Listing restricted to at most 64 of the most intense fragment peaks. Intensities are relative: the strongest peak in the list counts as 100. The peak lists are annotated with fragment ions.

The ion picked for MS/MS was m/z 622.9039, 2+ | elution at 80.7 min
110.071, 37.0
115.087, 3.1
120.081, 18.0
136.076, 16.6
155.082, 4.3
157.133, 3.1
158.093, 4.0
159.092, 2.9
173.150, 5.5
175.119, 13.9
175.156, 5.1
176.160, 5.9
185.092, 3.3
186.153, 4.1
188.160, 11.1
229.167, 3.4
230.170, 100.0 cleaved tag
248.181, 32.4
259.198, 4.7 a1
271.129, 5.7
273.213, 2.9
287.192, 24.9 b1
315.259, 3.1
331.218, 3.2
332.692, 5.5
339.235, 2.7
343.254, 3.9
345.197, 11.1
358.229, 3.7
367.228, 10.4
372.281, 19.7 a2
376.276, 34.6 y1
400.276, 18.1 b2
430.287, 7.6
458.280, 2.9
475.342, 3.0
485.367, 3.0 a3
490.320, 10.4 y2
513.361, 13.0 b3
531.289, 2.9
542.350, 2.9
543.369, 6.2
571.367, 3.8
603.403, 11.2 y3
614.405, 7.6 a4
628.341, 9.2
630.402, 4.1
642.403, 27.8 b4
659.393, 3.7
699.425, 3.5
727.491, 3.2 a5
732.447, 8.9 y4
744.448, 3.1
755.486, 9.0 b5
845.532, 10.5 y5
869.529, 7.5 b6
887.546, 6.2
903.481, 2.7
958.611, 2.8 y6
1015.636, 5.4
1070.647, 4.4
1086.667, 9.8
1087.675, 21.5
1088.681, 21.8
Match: (tmt)-GILELNK(tmt)
Estimated confidence: toss-up
Runners-up: (tmt)-GILEINK(tmt) [toss-up]

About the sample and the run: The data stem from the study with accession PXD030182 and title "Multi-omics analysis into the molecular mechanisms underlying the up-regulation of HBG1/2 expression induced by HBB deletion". This sample is of Homo sapiens origin. The sample: strain: HUDEP2; material: cells; mixed conditions: wild type and HBB knockout. Proteolytic enzyme: trypsin. Instrument: LTQ Orbitrap, HCD.